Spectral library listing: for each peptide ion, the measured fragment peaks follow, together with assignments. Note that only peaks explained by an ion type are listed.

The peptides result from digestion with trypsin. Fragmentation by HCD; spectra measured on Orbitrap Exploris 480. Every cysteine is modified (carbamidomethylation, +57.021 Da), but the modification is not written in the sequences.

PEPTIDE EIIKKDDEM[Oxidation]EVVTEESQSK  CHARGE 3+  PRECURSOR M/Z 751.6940
129.101,0.497 y1-H2O / 130.086,0.073 y1-NH3
147.112,0.130 y1 / 201.123,0.090 internal-VT
215.138,0.853 a2 / 216.097,0.065 internal-SQ
225.121,0.084 y4++ / 231.097,0.067 internal-TE
234.143,0.180 y2 / 242.186,0.094 internal-IK
243.133,0.370 b2 / 277.084,0.075 internal-EM[Oxidation]
345.177,0.056 y3-NH3 / 360.140,0.060 internal-TEE
362.202,0.071 y3 / 449.233,0.287 y4
550.767,0.061 b9-H2O++ / 559.772,0.062 b9++
560.266,0.089 y5-H2O / 578.276,0.229 y5
615.286,0.144 b10-H2O++ / 624.286,0.176 b10++
664.823,0.078 b11-H2O++ / 673.822,0.103 b11++
689.310,0.059 y6-H2O / 707.316,0.259 y6
790.356,0.068 y7-H2O / 808.364,1.000 y7
842.460,0.054 b7 / 889.429,0.083 y8-H2O
890.415,0.057 y8-NH3 / 907.431,0.964 y8
917.431,0.053 y16-CH4SO++ / 949.437,0.054 y16++
953.491,0.056 b8-H2O / 971.504,0.061 b8
1005.984,0.089 y17++ / 1006.489,0.286 y9
1135.550,0.119 y10
ID confidence: 0.99

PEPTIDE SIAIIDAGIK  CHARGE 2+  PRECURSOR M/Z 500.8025
129.101,0.040 y1-H2O / 130.086,0.022 y1-NH3
147.112,0.064 y1 / 157.133,0.093 internal-IA-CO
173.127,1.000 a2 / 183.112,0.017 b2-H2O
185.128,0.058 internal-IA / 199.180,0.011 internal-II-CO
201.122,0.293 b2 / 227.175,0.011 internal-II
229.117,0.012 internal-ID / 242.149,0.010 internal-AGI
244.091,0.025 internal-DAG / 260.196,0.028 y2
272.159,0.110 b3 / 300.154,0.014 internal-IDA
317.217,0.070 y3 / 342.201,0.014 internal-IID
357.175,0.068 internal-IDAG / 388.253,0.169 y4
413.237,0.018 internal-AIID / 503.280,0.102 y5
616.363,0.208 y6 / 729.446,0.115 y7
800.482,0.421 y8
ID confidence: 0.99

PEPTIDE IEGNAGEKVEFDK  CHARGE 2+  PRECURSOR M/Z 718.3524
120.080,0.069 F immonium / 129.102,0.491 y1-H2O
130.086,0.265 y1-NH3 / 147.112,0.516 y1
172.071,0.129 internal-GN / 215.138,1.000 a2
229.117,0.054 internal-VE / 243.133,0.669 b2
262.138,0.370 y2 / 283.103,0.177 internal-EGN-H2O
300.154,0.134 b3 / 301.113,0.142 internal-EGN
372.150,0.138 internal-EGNA / 386.202,0.071 internal-AGEK
409.206,0.326 y3 / 511.762,0.184 y9++
520.236,0.116 y4-H2O / 538.248,0.323 y4
568.778,0.126 y10++ / 588.775,0.082 y11-NH3++
597.289,0.659 y11++ / 637.317,0.293 y5
652.807,0.271 y12-H2O++ / 661.810,0.601 y12++
709.844,0.078 precursor-NH3++ / 765.407,0.246 y6
894.453,0.113 y7 / 898.460,0.075 b9
951.473,0.751 y8 / 1022.510,0.369 y9
1027.500,0.096 b10 / 1136.544,0.125 y10
1175.560,0.068 y11-H2O / 1176.547,0.245 y11-NH3
1193.573,0.717 y11 / 1289.588,0.058 b12
1304.596,0.062 y12-H2O / 1305.579,0.128 y12-NH3
1322.624,0.197 y12
ID confidence: 0.99